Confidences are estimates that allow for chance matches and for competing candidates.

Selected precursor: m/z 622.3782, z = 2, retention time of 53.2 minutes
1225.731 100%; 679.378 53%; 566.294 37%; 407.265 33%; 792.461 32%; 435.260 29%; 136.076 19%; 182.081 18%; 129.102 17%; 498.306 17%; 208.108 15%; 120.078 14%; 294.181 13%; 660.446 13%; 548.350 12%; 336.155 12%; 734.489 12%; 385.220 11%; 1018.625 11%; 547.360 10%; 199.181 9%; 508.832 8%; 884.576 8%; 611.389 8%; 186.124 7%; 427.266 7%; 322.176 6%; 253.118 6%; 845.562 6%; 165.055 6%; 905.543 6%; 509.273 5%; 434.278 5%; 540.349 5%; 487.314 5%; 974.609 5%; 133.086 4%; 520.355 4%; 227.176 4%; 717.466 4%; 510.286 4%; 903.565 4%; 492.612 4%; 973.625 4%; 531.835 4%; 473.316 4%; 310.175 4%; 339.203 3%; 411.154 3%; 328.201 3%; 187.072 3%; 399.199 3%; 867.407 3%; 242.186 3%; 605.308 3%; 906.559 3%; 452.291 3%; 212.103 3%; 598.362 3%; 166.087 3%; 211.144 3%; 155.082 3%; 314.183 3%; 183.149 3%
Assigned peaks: y1 (182.081), y2 (253.118), y5 (509.273), y6 (566.294), y7 (679.378), y8 (792.461), y9 (905.543), y10 (1018.625), b3 (339.203), b4 (452.291), b11^2 (531.835), b2-H2O (208.108), b3-NH3 (322.176), b4-H2O (434.278), b4-NH3 (435.260), b5-H2O (547.360), b5-NH3 (548.350), b6-H2O (660.446), b7-H2O (717.466), b8-H2O (845.562), b9-NH3 (903.565), b10-H2O (973.625), b10-NH3 (974.609), b10-H2O^2 (487.314), int. PL-CO (183.149), int. GK (186.124), int. LL-CO (199.181), int. PL (211.144), int. LL (227.176), int. GKGA (314.183), int. KGAA (328.201), imm. Y (136.076)
Shortlist:
1. QPLLIIGKGAAY, probability 99%
Mods: none
Elemental formula: C59H98N14O15
Theoretical neutral mass: 1242.7336 Da
Share of listed intensity explained: 51%
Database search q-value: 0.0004
Species: Homo sapiens
Residues the ladder does not order: Q1-P2, K8-A10

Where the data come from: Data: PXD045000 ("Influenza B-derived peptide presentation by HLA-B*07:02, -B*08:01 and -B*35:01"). Origin (species): Homo sapiens. Sample conditions: strain: C1R.B*35:01; material: B-lymphoblastoid cells; genotype: transfected with HLA-B*35:01; treatment: uninfected; extract: HLA class I peptides immunopurified with W6/32 antibody; fraction: pool 5. The peptides were analyzed without enzymatic digestion. Data acquired on Q Exactive.